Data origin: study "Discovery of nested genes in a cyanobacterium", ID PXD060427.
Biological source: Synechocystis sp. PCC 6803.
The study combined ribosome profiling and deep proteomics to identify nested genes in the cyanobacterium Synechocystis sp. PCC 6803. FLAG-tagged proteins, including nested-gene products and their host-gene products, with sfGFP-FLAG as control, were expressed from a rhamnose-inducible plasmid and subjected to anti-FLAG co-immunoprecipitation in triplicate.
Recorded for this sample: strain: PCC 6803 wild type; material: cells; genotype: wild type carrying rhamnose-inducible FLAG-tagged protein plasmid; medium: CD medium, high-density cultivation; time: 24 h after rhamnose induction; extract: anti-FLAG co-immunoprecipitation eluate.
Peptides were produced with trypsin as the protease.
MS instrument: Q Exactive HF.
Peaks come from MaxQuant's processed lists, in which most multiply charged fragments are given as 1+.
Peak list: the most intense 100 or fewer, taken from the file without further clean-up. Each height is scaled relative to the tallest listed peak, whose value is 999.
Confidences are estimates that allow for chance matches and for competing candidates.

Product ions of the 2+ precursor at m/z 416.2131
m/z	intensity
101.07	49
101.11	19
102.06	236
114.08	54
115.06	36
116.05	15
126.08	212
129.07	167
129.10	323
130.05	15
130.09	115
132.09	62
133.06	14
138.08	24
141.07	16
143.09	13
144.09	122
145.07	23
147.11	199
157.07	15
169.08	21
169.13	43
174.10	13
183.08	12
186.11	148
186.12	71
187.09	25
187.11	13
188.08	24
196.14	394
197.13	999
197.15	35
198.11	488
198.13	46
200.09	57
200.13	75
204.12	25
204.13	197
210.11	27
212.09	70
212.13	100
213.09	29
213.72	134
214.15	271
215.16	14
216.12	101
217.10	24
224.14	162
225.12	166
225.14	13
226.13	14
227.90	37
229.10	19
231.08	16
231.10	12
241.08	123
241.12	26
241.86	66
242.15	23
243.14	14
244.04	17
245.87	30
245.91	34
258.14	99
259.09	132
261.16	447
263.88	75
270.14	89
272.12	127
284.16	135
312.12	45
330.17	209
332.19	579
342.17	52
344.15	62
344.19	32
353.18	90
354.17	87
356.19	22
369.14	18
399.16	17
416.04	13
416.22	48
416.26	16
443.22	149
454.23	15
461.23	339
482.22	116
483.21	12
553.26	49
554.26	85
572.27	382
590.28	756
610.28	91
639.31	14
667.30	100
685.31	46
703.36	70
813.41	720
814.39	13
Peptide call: QIEEAGGK (99%)
Molecular formula: C34H58N10O14
Theoretical neutral mass: 830.4134 Da
Error: -2.1 ppm
Backbone bonds with an ion: 7 of 7
Taxon: Synechocystis sp.
Neutral mass: 830.412 Da
Order not fixed by the main ion series: none
Interpreted peaks:
y_1	147.11
y_2	204.13
y_3	261.16
y_4	332.19
y_5	461.23
y_6	590.28
y_7	703.36
b_2	242.15
b_7	685.31
y_1-H2O	129.10
y_1-NH3	130.09
y_2-H2O	186.12
y_2-NH3	187.11
y_3-H2O	243.14
y_5-H2O	443.22
y_6-H2O	572.27
b_2-H2O	224.14
b_2-NH3	225.12
b_3-H2O	353.18
b_3-NH3	354.17
b_4-H2O	482.22
b_4-NH3	483.21
b_5-H2O	553.26
b_6-H2O	610.28
b_7-H2O	667.30
a_1	101.07
a_2	214.15
int(AG)	129.07
int(EE-CO)	231.10
int(EE-H2O)	241.08
int(EE)	259.09
imm(K)	101.11
imm(E)	102.06
a_2 M+1	215.16
b_2-H2O M+1	225.14
b_2-NH3 M+1	226.13